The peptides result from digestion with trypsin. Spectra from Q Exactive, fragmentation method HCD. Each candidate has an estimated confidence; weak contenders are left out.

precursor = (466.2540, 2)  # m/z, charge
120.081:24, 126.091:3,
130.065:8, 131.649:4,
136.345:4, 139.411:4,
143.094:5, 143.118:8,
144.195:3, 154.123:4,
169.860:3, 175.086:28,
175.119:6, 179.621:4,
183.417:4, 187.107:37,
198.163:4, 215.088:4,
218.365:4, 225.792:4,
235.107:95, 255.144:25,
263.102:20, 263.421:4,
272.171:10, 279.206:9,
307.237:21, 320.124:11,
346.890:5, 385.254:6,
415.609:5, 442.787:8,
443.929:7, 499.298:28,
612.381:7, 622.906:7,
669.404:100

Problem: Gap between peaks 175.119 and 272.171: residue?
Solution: The spacing comes out at 97.052. That corresponds to proline (P), residue mass 97.053.

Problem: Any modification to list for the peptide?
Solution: Negative.

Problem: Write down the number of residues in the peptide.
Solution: It has 8 residues.

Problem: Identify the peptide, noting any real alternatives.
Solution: DFGLNLPR [firm, 99%]

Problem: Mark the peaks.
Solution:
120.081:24 imm(F), 126.091:3 none,
130.065:8 none, 131.649:4 none,
136.345:4 none, 139.411:4 none,
143.094:5 none, 143.118:8 none,
144.195:3 none, 154.123:4 none,
169.860:3 none, 175.086:28 none,
175.119:6 y1, 179.621:4 none,
183.417:4 none, 187.107:37 none,
198.163:4 none, 215.088:4 none,
218.365:4 none, 225.792:4 none,
235.107:95 a2, 255.144:25 y2-17,
263.102:20 b2, 263.421:4 none,
272.171:10 y2, 279.206:9 none,
307.237:21 none, 320.124:11 b3,
346.890:5 none, 385.254:6 y3,
415.609:5 none, 442.787:8 none,
443.929:7 none, 499.298:28 y4,
612.381:7 y5, 622.906:7 none,
669.404:100 y6

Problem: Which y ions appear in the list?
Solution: y1, y2, y3, y4, y5 and y6.

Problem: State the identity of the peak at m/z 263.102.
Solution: m/z 263.102 is identified as b2, representing the first 2 residues (DF), charge 1+.

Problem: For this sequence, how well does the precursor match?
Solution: Using the theoretical m/z of 466.2534, one obtains an error of +1.2 ppm.